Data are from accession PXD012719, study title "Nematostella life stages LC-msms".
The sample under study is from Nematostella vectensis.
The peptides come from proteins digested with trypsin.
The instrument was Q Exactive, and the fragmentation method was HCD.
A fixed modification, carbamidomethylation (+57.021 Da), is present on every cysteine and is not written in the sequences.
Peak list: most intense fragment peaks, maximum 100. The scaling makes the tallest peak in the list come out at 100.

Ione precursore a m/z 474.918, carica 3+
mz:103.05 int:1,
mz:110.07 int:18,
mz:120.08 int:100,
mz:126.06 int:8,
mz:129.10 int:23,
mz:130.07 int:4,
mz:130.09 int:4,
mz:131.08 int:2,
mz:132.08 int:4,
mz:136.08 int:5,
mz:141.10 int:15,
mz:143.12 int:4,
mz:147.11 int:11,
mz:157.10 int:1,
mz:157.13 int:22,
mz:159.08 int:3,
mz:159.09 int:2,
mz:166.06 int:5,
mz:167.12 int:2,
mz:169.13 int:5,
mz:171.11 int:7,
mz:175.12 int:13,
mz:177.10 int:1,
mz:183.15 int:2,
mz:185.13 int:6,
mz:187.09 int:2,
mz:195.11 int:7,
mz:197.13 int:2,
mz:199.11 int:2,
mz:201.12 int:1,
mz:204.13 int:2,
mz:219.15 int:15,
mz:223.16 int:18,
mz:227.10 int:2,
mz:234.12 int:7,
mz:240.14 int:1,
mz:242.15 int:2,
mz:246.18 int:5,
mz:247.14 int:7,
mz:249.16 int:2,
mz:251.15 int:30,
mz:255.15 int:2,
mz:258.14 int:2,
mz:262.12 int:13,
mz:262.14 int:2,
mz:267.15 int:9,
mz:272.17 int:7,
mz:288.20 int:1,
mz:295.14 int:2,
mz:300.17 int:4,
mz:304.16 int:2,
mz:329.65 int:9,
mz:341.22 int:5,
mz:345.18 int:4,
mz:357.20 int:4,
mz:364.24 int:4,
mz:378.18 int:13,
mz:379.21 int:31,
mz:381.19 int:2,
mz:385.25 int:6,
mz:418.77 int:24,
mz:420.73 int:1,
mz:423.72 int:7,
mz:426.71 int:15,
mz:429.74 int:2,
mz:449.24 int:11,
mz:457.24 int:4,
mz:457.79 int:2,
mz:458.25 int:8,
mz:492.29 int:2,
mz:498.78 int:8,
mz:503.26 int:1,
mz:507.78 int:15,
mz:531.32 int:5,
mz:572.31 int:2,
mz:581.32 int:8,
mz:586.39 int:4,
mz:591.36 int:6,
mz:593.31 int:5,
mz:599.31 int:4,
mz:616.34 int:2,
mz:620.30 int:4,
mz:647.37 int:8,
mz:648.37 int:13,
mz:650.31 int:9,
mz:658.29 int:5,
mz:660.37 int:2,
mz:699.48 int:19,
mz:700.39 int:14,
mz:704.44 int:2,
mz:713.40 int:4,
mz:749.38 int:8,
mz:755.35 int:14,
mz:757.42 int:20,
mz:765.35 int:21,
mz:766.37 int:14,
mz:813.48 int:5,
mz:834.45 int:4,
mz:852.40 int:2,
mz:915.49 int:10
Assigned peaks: 175.12 [y1], 304.16 [y2], 531.32 [y4], 660.37 [y5], 757.42 [y6], 379.21 [y6^2], 429.74 [y7^2], 915.49 [y8], 458.25 [y8^2], 507.78 [y9^2], 581.32 [y10^2], 262.12 [b3], 420.73 [y7-18^2], 449.24 [y8-18^2], 498.78 [y9-18^2], 572.31 [y10-18^2], 234.12 [a3], 240.14 [internal-VGT-18], 258.14 [internal-VGT], 120.08 [immonium F]
Peptide: GGFFVGTPEKVER 0.99
Modifications: none; Formula: C65H99N17O19; Matched intensity: 32%; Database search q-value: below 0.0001; Protein's organism: Nematostella vectensis; Observed mass: 1421.732 Da; Order not fixed by the main ion series: G1-F3, K10-V11